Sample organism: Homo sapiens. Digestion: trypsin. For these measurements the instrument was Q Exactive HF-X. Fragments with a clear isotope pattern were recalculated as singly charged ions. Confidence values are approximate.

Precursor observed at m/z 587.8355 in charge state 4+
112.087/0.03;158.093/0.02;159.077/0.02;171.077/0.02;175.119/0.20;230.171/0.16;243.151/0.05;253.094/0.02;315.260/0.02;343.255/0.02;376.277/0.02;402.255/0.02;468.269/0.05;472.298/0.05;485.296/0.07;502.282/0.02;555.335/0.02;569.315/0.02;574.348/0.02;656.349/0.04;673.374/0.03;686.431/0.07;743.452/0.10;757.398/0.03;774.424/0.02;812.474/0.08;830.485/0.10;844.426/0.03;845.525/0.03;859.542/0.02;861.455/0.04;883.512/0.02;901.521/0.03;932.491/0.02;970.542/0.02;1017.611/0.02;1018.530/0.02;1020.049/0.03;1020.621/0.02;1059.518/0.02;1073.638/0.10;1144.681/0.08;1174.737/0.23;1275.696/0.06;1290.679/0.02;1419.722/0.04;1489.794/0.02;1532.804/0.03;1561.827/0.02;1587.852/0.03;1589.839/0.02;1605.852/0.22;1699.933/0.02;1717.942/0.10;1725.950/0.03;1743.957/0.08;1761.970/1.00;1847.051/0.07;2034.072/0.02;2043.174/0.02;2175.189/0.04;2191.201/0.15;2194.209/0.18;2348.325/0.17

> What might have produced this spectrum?
#1 (tmt)-GK(tmt)NSIDASEEK(tmt)PVMR (prob. 99%)

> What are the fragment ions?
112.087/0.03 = R-17 immonium;158.093/0.02 = y1-17;159.077/0.02 = unassigned;171.077/0.02 = unassigned;175.119/0.20 = y1;230.171/0.16 = intact tag;243.151/0.05 = unassigned;253.094/0.02 = unassigned;315.260/0.02 = unassigned;343.255/0.02 = unassigned;376.277/0.02 = unassigned;402.255/0.02 = unassigned;468.269/0.05 = unassigned;472.298/0.05 = unassigned;485.296/0.07 = unassigned;502.282/0.02 = y4;555.335/0.02 = unassigned;569.315/0.02 = unassigned;574.348/0.02 = unassigned;656.349/0.04 = unassigned;673.374/0.03 = unassigned;686.431/0.07 = unassigned;743.452/0.10 = unassigned;757.398/0.03 = unassigned;774.424/0.02 = unassigned;812.474/0.08 = unassigned;830.485/0.10 = unassigned;844.426/0.03 = y13-17^2;845.525/0.03 = b4;859.542/0.02 = y5;861.455/0.04 = unassigned;883.512/0.02 = unassigned;901.521/0.03 = unassigned;932.491/0.02 = unassigned;970.542/0.02 = unassigned;1017.611/0.02 = unassigned;1018.530/0.02 = unassigned;1020.049/0.03 = unassigned;1020.621/0.02 = unassigned;1059.518/0.02 = unassigned;1073.638/0.10 = b6;1144.681/0.08 = b7;1174.737/0.23 = unassigned;1275.696/0.06 = y9;1290.679/0.02 = unassigned;1419.722/0.04 = unassigned;1489.794/0.02 = b10;1532.804/0.03 = unassigned;1561.827/0.02 = unassigned;1587.852/0.03 = unassigned;1589.839/0.02 = unassigned;1605.852/0.22 = unassigned;1699.933/0.02 = unassigned;1717.942/0.10 = unassigned;1725.950/0.03 = unassigned;1743.957/0.08 = unassigned;1761.970/1.00 = unassigned;1847.051/0.07 = b11;2034.072/0.02 = unassigned;2043.174/0.02 = b13;2175.189/0.04 = unassigned;2191.201/0.15 = unassigned;2194.209/0.18 = unassigned;2348.325/0.17 = prec

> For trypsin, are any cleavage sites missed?
Yes, 1: after K2.